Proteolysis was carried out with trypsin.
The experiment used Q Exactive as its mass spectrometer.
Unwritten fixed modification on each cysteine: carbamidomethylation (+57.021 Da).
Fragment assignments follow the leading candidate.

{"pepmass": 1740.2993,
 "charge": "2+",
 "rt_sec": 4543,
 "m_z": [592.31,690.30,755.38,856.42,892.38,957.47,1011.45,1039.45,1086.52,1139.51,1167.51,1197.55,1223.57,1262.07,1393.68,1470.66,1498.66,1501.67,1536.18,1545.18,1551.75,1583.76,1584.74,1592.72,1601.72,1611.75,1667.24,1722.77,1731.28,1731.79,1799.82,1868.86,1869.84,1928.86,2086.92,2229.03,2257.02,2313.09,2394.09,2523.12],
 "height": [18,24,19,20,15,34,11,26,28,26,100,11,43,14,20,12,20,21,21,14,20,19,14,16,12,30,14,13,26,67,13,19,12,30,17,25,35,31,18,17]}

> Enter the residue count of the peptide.
It contains 30 residues.

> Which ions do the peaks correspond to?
{"b9+": 1167.51, "precursor-NH3++": 1731.79, "y10+": 1223.57, "b20+": 2257.02, "y8+": 957.47, "y21+": 2313.09, "b16+": 1928.86, "b13+": 1611.75, "y9+": 1086.52, "b8+": 1039.45, "a9+": 1139.51, "a20+": 2229.03, "b5+": 690.30, "b27-H2O++": 1536.18, "b26++": 1501.67, "y7+": 856.42, "y14+": 1551.75, "y12+": 1393.68, "b12+": 1498.66, "y17+": 1868.86, "y6+": 755.38, "y5+": 592.31, "b21+": 2394.09, "b18+": 2086.92, "b22+": 2523.12, "b28-H2O++": 1592.72, "b7+": 892.38, "b27++": 1545.18, "b22++": 1262.07, "b29++": 1667.24, "b15+": 1799.82, "a12+": 1470.66, "b28++": 1601.72, "b21++": 1197.55, "a8+": 1011.45}

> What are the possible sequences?
FRCPEAMFQPSFLGMESAGIHETTYNSIMK (high, 99%)

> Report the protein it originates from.
Uncharacterized protein (DPMN_090898, A0A9D4L125), residues 268 to 297; number of other genes with the same peptide: 4.

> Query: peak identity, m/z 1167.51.
The peak at m/z 1167.51 is the ion b9+, which here means the first 9 residues (FRCPEAMFQ), charge 1+.